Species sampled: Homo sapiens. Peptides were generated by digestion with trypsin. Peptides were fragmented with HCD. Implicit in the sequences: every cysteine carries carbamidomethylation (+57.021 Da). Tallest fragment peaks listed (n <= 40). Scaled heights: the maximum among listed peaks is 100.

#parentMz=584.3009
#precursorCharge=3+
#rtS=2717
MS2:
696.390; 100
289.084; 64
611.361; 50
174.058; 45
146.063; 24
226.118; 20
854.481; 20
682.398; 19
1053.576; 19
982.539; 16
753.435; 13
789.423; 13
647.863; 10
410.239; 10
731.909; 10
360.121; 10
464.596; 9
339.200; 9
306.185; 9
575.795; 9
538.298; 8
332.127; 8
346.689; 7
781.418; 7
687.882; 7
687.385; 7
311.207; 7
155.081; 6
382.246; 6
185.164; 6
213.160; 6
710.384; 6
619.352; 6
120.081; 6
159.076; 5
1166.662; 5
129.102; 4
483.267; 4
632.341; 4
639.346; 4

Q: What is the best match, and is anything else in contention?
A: (+42.01)-MDAPGALAQTAAPGPGRK (99%)

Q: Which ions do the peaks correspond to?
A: y(1)-H2O = 129.10, a(1) = 146.06, internal PG = 155.08, b(1) = 174.06, internal APG = 226.12, b(2) = 289.08, y(6)++ = 306.19, a(3) = 332.13, internal PGAL = 339.20, b(3) = 360.12, internal PGALA = 410.24, y(15)+++ = 464.60, internal PGALAQ = 538.30, y(6) = 611.36, y(13)++ = 619.35, y(14)-NH3++ = 639.35, y(14)++ = 647.86, y(7) = 682.40, y(15)-H2O++ = 687.39, y(15)-NH3++ = 687.88, y(15)++ = 696.39, y(16)++ = 731.91, y(8) = 753.44, y(17)++ = 789.42, y(9) = 854.48, y(10) = 982.54, y(11) = 1053.58, y(12) = 1166.66